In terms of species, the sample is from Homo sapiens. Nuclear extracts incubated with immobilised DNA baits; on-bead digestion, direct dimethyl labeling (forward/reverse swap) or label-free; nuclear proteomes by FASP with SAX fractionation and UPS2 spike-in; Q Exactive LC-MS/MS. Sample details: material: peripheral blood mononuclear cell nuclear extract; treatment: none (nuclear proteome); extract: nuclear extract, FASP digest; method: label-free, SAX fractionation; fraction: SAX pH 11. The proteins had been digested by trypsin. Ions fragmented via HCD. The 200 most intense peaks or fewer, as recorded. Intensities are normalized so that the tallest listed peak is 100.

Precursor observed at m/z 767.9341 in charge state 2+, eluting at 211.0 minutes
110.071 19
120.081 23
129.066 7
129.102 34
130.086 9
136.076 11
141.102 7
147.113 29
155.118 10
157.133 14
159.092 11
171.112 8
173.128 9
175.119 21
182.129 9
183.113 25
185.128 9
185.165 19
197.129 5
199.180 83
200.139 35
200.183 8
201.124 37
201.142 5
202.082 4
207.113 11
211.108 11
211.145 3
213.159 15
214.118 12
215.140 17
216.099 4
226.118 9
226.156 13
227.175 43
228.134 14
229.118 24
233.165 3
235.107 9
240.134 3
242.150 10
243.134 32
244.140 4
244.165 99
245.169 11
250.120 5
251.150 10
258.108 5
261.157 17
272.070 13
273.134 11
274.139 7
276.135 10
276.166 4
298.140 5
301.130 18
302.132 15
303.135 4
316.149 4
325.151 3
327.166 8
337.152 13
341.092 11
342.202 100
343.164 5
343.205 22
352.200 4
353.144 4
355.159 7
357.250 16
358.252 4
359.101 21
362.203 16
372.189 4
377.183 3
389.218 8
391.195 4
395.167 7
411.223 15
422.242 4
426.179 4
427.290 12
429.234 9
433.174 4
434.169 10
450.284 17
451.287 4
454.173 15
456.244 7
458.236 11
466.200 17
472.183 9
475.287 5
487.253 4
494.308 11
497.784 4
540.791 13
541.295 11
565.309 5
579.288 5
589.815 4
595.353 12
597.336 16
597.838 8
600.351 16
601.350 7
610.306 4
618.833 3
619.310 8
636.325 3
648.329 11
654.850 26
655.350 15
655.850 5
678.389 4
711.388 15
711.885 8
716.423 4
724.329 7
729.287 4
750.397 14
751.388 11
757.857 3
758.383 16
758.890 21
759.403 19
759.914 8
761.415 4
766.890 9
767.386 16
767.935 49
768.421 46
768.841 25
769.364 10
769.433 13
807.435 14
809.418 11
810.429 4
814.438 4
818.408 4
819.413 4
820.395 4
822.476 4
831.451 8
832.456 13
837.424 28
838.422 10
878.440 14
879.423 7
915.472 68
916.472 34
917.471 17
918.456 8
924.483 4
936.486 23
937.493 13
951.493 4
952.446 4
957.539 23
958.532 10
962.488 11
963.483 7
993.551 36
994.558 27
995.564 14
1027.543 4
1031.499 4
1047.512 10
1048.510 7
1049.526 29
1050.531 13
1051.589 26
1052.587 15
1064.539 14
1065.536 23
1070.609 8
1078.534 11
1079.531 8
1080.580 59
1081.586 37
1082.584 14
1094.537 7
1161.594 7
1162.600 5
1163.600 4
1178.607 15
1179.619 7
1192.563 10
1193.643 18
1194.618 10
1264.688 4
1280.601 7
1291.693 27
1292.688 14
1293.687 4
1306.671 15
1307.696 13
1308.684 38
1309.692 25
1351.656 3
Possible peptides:
#1 LLDLSGNNLTHLPK	high, 99%
Modified residues: none
Precursor mass error: +1.4 ppm
Intensity explained: 39%
Bond coverage: 11 of 13
Matched peaks: 342.20 -> b3, 244.17 -> y2, 199.18 -> a2, 1080.58 -> y10, 767.94 -> precursor^2, 227.18 -> b2, 1308.68 -> y12, 1081.59 -> y10 isotope, 993.55 -> y9, 129.10 -> y1-H2O, 147.11 -> y1, 994.56 -> y9 isotope, 1291.69 -> b12, 654.85 -> y12^2, 1309.69 -> y12 isotope, 343.21 -> b3 isotope, 110.07 -> imm(H), 1193.64 -> y11, 597.34 -> y11^2, 357.25 -> y3, 655.35 -> y12^2 isotope, 1178.61 -> b11, 711.39 -> y13^2, 995.56 -> y9 2nd isotope, 1292.69 -> b12 isotope, 1082.58 -> y10 2nd isotope, 226.16 -> y2-H2O, 540.79 -> y10^2, 595.35 -> y5, 245.17 -> y2 isotope, 809.42 -> b8-H2O, 541.30 -> y10^2 isotope, 494.31 -> y4, 429.23 -> int(LDLS), 130.09 -> y1-NH3, 597.84 -> y11^2 isotope, 200.18 -> a2 isotope, 711.89 -> y13^2 isotope, 1161.59 -> b11-NH3, 1179.62 -> b11 isotope, 1162.60 -> b11-NH3 isotope, 655.85 -> y12^2 2nd isotope, 298.14 -> int(DLS-H2O), 372.19 -> int(LSGN), 1293.69 -> b12 2nd isotope, 358.25 -> y3 isotope, 822.48 -> y7, 352.20 -> int(LTH), 589.82 -> b11^2, 316.15 -> int(DLS), 1163.60 -> b11-NH3 2nd isotope